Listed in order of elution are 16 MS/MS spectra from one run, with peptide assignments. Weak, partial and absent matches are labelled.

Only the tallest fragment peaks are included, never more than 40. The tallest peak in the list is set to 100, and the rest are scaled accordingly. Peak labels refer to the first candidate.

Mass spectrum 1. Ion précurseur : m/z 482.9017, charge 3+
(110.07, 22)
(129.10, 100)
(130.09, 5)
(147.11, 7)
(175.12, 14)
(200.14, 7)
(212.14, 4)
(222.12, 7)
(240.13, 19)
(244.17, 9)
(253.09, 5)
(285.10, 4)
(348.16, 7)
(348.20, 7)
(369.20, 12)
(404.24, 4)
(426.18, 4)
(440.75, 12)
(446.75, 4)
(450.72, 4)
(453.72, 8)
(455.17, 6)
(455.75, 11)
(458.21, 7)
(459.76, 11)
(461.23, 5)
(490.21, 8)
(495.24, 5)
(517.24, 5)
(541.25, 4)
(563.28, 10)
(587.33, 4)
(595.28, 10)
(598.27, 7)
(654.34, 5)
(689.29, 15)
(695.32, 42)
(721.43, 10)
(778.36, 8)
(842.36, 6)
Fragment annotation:
mz,ion
175.12,y1 +R
369.20,y3 +GH
541.25,y5 +GD
598.27,y6 +G
695.32,y7 +P
348.16,y7^2
842.36,y8 +M[Oxidation]
490.21,y9^2 +H
595.28,y11^2 +PL
778.36,y8-64
458.21,y9-64^2
563.28,y11-64^2
240.13,b2-18
587.33,b5-18
348.20,int. PLH
495.24,int. PLHM[Oxidation]
110.07,H immonium
Sequence: EKPLHM[Oxidation]PGGDGHR [0.99]
Theoretical neutral mass: 1445.6834 Da
From protein: Anion exchange protein 3 (SLC4A3, P48751)
Location: 487-499
Organism: Homo sapiens
Precursor neutral mass: 1445.683 Da

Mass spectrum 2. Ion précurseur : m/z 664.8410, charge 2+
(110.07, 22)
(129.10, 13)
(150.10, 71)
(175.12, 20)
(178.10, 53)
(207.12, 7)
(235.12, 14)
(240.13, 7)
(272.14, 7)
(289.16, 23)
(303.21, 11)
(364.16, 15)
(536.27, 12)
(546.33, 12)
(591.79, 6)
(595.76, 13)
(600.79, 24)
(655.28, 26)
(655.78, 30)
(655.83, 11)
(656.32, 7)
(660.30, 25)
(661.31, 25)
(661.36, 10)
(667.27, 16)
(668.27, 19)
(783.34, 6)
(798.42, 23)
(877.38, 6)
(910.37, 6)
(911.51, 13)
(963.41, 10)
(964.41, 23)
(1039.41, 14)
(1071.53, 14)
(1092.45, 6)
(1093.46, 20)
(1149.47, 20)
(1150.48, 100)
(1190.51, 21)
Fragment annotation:
mz,ion
303.21,y2 +RK
546.33,y4 +KD
661.36,y5 +D
798.42,y6 +H
911.51,y7 +L
1071.53,y8 +C[Carbamidomethyl]
536.27,y8^2
783.34,b7
591.79,b10^2 +KDR
129.10,y1-18
240.13,b3-18
655.83,precursor-18^2
656.32,precursor-17^2
110.07,H immonium
Sequence: GSIC[Carbamidomethyl]LHDKDRK [0.99]
Theoretical neutral mass: 1327.6667 Da
From protein: Acyl-coenzyme A thioesterase MBLAC2 (MBLAC2, Q68D91)
Location: 173-183
Organism: Homo sapiens
Precursor neutral mass: 1327.667 Da

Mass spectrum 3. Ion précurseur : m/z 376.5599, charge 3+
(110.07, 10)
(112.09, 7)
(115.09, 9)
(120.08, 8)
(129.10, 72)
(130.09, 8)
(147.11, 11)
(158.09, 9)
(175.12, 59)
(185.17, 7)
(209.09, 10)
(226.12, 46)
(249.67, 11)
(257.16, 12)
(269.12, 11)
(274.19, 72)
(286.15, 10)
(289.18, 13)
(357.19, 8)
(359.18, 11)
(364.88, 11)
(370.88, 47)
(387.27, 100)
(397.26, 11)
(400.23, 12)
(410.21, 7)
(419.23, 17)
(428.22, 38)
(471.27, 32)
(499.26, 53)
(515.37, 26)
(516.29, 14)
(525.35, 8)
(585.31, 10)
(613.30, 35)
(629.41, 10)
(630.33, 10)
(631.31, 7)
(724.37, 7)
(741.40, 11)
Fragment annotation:
mz,ion
175.12,y1 +R
274.19,y2 +V
387.27,y3 +L
515.37,y4 +K
629.41,y5 +N
286.15,b2 +ER
357.19,b3 +A
428.22,b4 +A
499.26,b5 +A
613.30,b6 +N
741.40,b7 +K
158.09,y1-17
257.16,y2-17
249.67,y4-17^2
269.12,b2-17
410.21,b4-18
724.37,b7-17
419.23,b8-17^2
400.23,a4
471.27,a5
585.31,a6
370.88,precursor-17^3
112.09,R-17 immonium
Sequence: ERAAANKLVR [0.99]
Theoretical neutral mass: 1126.6571 Da
From protein: Myosin-10 (MYH10, P35580)
Location: 1836-1845
Organism: Homo sapiens
Precursor neutral mass: 1126.658 Da

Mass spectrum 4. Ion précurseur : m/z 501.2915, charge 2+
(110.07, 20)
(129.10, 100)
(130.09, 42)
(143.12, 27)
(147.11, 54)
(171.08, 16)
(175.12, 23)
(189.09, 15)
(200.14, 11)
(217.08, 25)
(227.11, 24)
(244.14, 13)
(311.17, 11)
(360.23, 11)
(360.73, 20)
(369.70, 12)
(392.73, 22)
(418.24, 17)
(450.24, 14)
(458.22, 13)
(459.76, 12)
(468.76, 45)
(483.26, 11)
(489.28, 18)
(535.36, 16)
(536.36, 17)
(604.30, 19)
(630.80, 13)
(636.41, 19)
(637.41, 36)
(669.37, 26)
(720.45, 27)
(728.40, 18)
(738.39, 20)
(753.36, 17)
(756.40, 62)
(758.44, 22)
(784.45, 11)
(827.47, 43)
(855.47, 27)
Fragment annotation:
mz,ion
147.11,y1 +K
758.44,y7
244.14,b2 +SR
669.37,b6
756.40,b7 +S
855.47,b8 +V
129.10,y1-18
130.09,y1-17
227.11,b2-17
738.39,b7-18
369.70,b7-18^2
728.40,a7
827.47,a8
Sequence: SRPLTNSVK [0.99]
Theoretical neutral mass: 1000.5665 Da
From protein: Tetratricopeptide repeat protein 19, mitochondrial (TTC19, Q6DKK2)
Location: 371-379
Organism: Homo sapiens
Precursor neutral mass: 1000.568 Da

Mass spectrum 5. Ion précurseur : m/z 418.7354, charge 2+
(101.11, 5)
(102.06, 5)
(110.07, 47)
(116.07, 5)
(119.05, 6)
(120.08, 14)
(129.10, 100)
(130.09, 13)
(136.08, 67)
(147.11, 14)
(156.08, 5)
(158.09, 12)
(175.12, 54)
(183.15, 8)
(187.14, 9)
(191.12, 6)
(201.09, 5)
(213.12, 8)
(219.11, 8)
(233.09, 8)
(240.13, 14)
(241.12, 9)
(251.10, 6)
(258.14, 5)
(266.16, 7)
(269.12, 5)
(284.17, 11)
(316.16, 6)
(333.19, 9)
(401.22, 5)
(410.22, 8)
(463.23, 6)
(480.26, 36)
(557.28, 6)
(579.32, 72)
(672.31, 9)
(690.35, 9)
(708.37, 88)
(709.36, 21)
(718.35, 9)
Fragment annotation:
mz,ion
175.12,y1 +R
333.19,y3 +SA
480.26,y4 +F
579.32,y5 +V
708.37,y6 +E
258.14,b2 +KE
158.09,y1-17
316.16,y3-17
463.23,y4-17
690.35,y6-18
240.13,b2-18
241.12,b2-17
101.11,a1
410.22,precursor-17^2
102.06,E immonium
120.08,F immonium
Sequence: KEVFSAR [0.99]
Theoretical neutral mass: 835.4552 Da
From protein: Collagen alpha-6(VI) chain (COL6A6, A6NMZ7)
Location: 317-323
Organism: Homo sapiens
Precursor neutral mass: 835.456 Da

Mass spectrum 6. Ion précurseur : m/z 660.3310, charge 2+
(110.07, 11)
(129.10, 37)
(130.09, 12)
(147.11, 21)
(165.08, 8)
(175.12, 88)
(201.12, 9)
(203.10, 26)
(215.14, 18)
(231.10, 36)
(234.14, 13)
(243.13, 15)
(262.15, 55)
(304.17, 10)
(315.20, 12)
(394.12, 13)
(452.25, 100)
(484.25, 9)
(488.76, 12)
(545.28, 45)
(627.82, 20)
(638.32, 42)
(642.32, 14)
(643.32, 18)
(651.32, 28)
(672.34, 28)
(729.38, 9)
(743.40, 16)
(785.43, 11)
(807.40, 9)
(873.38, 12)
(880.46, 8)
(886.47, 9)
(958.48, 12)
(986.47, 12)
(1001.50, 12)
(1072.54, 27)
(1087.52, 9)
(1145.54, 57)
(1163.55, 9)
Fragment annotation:
mz,ion
175.12,y1 +R
452.25,y8^2
545.28,y10^2 +AD
231.10,b2 +TE
1145.54,b11
672.34,y6-17
785.43,y7-17
886.47,y8-17
1001.50,y9-17
1072.54,y10-17
203.10,a2
651.32,precursor-18^2
201.12,int. IS
215.14,int. TI
Sequence: TEADTISGRVDR [0.90]
Theoretical neutral mass: 1318.6477 Da
From protein: Olfactomedin-like protein 3 (OLFML3, Q9NRN5)
Location: 78-89
Organism: Homo sapiens
Precursor neutral mass: 1318.647 Da

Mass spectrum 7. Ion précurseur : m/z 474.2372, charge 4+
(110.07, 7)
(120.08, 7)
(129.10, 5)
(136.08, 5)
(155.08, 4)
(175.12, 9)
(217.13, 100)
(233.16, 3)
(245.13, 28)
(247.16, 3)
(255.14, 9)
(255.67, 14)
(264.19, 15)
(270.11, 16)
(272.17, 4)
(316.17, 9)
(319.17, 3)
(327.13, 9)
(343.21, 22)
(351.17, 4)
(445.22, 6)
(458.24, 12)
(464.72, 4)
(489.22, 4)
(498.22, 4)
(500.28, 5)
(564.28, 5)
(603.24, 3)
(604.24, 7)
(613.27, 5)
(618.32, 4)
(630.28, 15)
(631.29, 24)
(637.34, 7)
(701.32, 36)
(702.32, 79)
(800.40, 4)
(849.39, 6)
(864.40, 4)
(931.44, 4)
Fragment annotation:
mz,ion
175.12,y1 +R
564.28,y4 +EIM[Oxidation]
351.17,y5^2 +H
864.40,y6 +Y
498.22,y7^2 +M
613.27,y9^2 +TE
129.10,b2^2 +KK
500.28,y4-64
637.34,y5-64
319.17,y5-64^2
800.40,y6-64
931.44,y7-64
489.22,y7-18^2
458.24,precursor-64^4
110.07,H immonium
136.08,Y immonium
Sequence: KKNAINTEMYHEIM[Oxidation]R [0.90]
Theoretical neutral mass: 1892.9237 Da
From protein: Enoyl-CoA delta isomerase 2 (ECI2, O75521)
Location: 160-174
Organism: Homo sapiens
Precursor neutral mass: 1892.920 Da

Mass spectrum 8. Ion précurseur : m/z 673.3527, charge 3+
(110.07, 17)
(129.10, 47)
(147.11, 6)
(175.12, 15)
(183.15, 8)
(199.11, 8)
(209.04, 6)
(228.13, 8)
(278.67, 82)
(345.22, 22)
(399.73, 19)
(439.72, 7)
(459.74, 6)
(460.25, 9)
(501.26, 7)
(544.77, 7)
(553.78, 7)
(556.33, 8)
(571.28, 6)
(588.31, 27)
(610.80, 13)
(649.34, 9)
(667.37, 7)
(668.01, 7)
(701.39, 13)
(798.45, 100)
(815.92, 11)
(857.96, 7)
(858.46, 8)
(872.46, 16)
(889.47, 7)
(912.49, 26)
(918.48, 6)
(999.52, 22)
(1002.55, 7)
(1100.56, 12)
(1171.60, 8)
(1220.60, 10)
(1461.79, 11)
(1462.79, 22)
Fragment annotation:
mz,ion
175.12,y1 +R
345.22,y3 +GL
460.25,y4 +D
588.31,y5 +Q
701.39,y6 +I
798.45,y7 +P
399.73,y7^2
912.49,y8 +N
999.52,y9 +S
1100.56,y10 +T
1171.60,y11 +A
649.34,b6
918.48,b9 +PTA
459.74,b9^2
553.78,b11^2 +TS
1220.60,b12 +N
610.80,b12^2
571.28,y5-17
501.26,b10-18^2
544.77,b11-18^2
199.11,int. PT
110.07,H immonium
Sequence: HKQGPTPTATSNPIQDGLR [0.98]
Theoretical neutral mass: 2017.0341 Da
From protein: Xin actin-binding repeat-containing protein 1 (XIRP1, Q702N8)
Location: 1076-1094
Organism: Homo sapiens
Precursor neutral mass: 2017.036 Da

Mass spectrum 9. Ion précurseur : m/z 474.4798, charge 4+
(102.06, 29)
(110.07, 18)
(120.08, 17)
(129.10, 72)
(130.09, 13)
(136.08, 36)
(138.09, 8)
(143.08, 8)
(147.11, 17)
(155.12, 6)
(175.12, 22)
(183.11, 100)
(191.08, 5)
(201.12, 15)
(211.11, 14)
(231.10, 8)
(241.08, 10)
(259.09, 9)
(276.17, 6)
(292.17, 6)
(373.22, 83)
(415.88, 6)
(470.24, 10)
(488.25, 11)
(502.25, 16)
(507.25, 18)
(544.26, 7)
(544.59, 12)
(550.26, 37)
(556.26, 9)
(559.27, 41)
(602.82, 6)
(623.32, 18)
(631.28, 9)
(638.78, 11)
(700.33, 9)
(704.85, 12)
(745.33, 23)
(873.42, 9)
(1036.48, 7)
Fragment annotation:
mz,ion
175.12,y1 +R
276.17,y2 +T
373.22,y3 +P
488.25,y4 +D
700.33,y6 +PD
502.25,y8^2 +FR
559.27,y9^2 +N
623.32,y10^2 +K
415.88,y10^3
704.85,y11^2 +Y
470.24,y11^3
556.26,y13^3 +EE
550.26,y9-18^2
211.11,b2-18
102.06,a1
201.12,a2
231.10,int. EE-28
241.08,int. EE-18
259.09,int. EE
292.17,int. YK
120.08,F immonium
136.08,Y immonium
Sequence: EVEEYKNFRPDDPTR [0.99]
Theoretical neutral mass: 1893.8857 Da
From protein: Dynamin-2 (DNM2, P50570)
Location: 310-324
Organism: Homo sapiens
Precursor neutral mass: 1893.890 Da

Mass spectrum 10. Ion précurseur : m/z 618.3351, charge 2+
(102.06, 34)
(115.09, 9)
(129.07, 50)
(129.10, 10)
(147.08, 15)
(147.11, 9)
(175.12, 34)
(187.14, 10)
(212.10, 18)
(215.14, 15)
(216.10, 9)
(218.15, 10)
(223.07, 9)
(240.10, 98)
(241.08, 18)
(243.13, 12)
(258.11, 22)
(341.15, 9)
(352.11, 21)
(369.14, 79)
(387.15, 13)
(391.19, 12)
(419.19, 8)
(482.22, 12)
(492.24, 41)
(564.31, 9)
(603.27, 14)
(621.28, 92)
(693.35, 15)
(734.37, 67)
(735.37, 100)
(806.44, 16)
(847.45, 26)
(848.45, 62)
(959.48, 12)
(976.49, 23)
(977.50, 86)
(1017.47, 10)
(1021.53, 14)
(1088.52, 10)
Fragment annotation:
mz,ion
147.11,y1 +K
218.15,y2 +A
564.31,y5 +AFQ
693.35,y6 +E
806.44,y7 +L
1021.53,y9 +SQ
215.14,b2 +LT
129.10,y1-18
187.14,a2
102.06,E immonium
Sequence: LTSQLEAFQAK [0.90]
Theoretical neutral mass: 1234.6558 Da
From protein: Coiled-coil domain-containing protein 69 (CCDC69, A6NI79)
Location: 137-147
Organism: Homo sapiens
Precursor neutral mass: 1234.656 Da

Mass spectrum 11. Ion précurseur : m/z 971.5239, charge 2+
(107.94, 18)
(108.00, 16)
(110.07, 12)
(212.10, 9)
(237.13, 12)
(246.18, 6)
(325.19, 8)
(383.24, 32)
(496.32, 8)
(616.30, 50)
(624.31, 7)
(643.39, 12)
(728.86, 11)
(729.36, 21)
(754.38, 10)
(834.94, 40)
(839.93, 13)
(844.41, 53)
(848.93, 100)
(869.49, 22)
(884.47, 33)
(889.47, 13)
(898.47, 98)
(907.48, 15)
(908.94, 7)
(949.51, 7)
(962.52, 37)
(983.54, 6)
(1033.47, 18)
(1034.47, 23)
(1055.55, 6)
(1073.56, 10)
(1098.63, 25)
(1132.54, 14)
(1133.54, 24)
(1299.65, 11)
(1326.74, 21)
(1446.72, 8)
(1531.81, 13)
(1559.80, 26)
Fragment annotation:
mz,ion
246.18,y2 +VK
383.24,y3 +H
496.32,y4 +L
643.39,y5 +F
869.49,y7 +PE
1098.63,y9 +KT
1326.74,y11 +LD
616.30,b6
844.41,b8 +LD
1073.56,b10 +KT
1299.65,b12 +PE
1446.72,b13 +F
1559.80,b14 +L
848.93,b15^2 +H
898.47,b16^2 +V
1055.55,b10-18
839.93,b15-18^2
889.47,b16-18^2
1531.81,a14
962.52,precursor-18^2
237.13,int. HV
624.31,int. PEFLH
110.07,H immonium
Sequence: GRSSLDLDKTPEFLHVK [0.99]
Theoretical neutral mass: 1941.0320 Da
From protein: Nebulette (NEBL, O76041)
Location: 385-401
Organism: Homo sapiens
Precursor neutral mass: 1941.033 Da

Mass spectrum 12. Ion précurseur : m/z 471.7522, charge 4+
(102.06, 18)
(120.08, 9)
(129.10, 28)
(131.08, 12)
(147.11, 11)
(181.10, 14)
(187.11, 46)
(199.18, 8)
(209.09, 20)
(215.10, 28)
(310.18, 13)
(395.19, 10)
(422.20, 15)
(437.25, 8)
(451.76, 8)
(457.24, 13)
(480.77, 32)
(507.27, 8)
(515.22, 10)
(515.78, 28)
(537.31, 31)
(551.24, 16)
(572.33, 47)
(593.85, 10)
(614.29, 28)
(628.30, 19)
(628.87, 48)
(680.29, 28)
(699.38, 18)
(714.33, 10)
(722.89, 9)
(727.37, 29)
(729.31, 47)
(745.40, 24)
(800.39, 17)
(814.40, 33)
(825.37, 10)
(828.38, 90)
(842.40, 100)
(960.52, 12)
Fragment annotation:
mz,ion
147.11,y1 +K
310.18,y2 +Y
745.40,y6
437.25,y7^2 +K
960.52,y8 +S
480.77,y8^2
537.31,y9^2 +L
593.85,y10^2 +I
722.89,y12^2 +EE
129.10,y1-18
209.09,b2-17
422.20,b4-18
551.24,b5-18
680.29,b6-18
102.06,E immonium
Sequence: QPDVEEILSKGQHLYK [0.99]
Theoretical neutral mass: 1882.9789 Da
From protein: Dystrophin (DMD, P11532)
Location: 2376-2391
Organism: Homo sapiens
Precursor neutral mass: 1882.980 Da

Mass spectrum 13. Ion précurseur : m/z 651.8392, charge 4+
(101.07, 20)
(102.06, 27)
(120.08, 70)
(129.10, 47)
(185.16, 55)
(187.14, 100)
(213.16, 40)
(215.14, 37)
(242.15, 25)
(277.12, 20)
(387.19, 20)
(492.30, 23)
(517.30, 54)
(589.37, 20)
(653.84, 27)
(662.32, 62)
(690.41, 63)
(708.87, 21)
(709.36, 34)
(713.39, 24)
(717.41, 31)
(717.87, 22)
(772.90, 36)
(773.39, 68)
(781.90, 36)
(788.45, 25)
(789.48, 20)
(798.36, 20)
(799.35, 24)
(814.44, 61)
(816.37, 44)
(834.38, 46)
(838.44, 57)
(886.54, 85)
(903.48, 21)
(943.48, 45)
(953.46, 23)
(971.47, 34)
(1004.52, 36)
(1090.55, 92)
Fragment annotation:
mz,ion
517.30,y4
717.41,y6 +SI
788.45,y7 +A
903.48,y8 +D
1004.52,y9 +T
653.84,y12^2 +SSK
717.87,y13^2 +Q
781.90,y14^2 +Q
838.44,y15^2 +I
215.14,b2 +TL
816.37,b8
129.10,y1-18
387.19,y3-17
708.87,y13-18^2
709.36,y13-17^2
772.90,y14-18^2
773.39,y14-17^2
798.36,b8-18
799.35,b8-17
187.14,a2
242.15,int. IQ
101.07,Q immonium
102.06,E immonium
Sequence: TLNATGEEIIQQSSKTDASILQEK [0.90]
Theoretical neutral mass: 2603.3290 Da
From protein: Dystrophin (DMD, P11532)
Location: 2161-2184
Organism: Homo sapiens
Precursor neutral mass: 2603.328 Da
Probable second peptide in the scan: VLFETDLVNPR/2 at m/z 651.86, with b2 213.16, y6 713.39, y7 814.44, y8 943.48, y9 1090.55

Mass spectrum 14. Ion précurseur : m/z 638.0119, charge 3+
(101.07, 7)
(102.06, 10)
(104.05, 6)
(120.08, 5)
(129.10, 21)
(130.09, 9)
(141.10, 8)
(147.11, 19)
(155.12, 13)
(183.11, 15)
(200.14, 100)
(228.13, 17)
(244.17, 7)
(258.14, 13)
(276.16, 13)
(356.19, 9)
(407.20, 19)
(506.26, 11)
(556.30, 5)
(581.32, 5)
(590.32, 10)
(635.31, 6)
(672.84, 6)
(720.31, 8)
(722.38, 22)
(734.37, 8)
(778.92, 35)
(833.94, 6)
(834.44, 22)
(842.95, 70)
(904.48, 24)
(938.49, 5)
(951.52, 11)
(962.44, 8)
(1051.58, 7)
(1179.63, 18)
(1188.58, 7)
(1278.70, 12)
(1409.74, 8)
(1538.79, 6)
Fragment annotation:
mz,ion
147.11,y1 +K
276.16,y2 +E
407.20,y3 +M
506.26,y4 +V
635.31,y5 +E
734.37,y6 +V
1188.58,y10
672.84,y11^2 +R
722.38,y12^2 +V
778.92,y13^2 +I
842.95,y14^2 +Q
228.13,b2 +NI
356.19,b3 +Q
129.10,y1-18
130.09,y1-17
258.14,y2-18
833.94,y14-18^2
834.44,y14-17^2
581.32,b10-17^2
200.14,a2
101.07,Q immonium
102.06,E immonium
104.05,M immonium
Sequence: NIQIVRPLEDVEVMEK [0.99]
Theoretical neutral mass: 1911.0135 Da
From protein: Isoform 7 of Obscurin (OBSCN, Q5VST9-7)
Location: 2629-2644
Organism: Homo sapiens
Precursor neutral mass: 1911.014 Da

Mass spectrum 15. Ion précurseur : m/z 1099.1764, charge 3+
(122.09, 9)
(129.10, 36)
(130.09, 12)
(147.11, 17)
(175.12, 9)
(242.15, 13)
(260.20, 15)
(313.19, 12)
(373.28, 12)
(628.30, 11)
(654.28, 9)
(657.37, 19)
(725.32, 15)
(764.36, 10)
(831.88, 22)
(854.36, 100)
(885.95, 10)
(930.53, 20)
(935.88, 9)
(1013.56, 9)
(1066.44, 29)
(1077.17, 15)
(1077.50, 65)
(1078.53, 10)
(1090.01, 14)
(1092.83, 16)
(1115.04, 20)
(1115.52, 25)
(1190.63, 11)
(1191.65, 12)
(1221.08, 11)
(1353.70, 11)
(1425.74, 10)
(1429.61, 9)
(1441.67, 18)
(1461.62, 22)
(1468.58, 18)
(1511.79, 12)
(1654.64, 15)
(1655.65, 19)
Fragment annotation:
mz,ion
147.11,y1 +K
260.20,y2 +L
654.28,b5
725.32,b6 +A
854.36,b7 +E
1066.44,b9 +PD
129.10,y1-18
130.09,y1-17
122.09,y2-17^2
1441.67,y13-17
Sequence: [Gln->pyro-Glu]-QREEQAEPDGTEVADKAGYLM[Oxidation]GLNSAEM[Oxidation]LK [0.60]; alternatively anything else [0.40]
Precursor neutral mass: 3294.507 Da

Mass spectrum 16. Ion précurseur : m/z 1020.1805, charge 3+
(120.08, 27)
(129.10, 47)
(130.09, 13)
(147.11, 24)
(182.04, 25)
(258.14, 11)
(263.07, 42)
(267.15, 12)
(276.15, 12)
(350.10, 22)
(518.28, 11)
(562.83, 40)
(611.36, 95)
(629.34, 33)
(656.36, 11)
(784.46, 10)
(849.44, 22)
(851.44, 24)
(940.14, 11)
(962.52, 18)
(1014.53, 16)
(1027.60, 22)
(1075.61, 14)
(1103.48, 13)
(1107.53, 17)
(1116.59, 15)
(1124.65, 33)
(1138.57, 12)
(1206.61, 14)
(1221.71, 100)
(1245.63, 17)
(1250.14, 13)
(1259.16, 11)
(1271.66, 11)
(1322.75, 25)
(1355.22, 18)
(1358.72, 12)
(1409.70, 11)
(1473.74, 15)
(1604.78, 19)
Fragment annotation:
mz,ion
147.11,y1 +K
1027.60,y9
1124.65,y10 +P
562.83,y10^2
1221.71,y11 +P
611.36,y11^2
1322.75,y12 +T
1250.14,y23^2
1355.22,y25^2 +PL
263.07,b2 +DM[Oxidation]
350.10,b3 +S
129.10,y1-18
130.09,y1-17
Sequence: DM[Oxidation]SPLSETEM[Oxidation]ALGKDVTPPPETEVVLIK [0.90]
Theoretical neutral mass: 3057.5138 Da
From protein: Microtubule-associated protein 4 (MAP4, P27816)
Location: 505-532
Organism: Homo sapiens
Precursor neutral mass: 3057.520 Da

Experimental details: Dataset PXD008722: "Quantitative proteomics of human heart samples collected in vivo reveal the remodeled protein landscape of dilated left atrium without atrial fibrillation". Source organism: Homo sapiens. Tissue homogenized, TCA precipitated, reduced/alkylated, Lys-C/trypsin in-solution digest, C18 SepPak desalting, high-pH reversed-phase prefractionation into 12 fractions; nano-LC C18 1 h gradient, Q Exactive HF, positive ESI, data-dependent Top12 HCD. Enzyme used for proteolysis: trypsin. Fragmentation: HCD.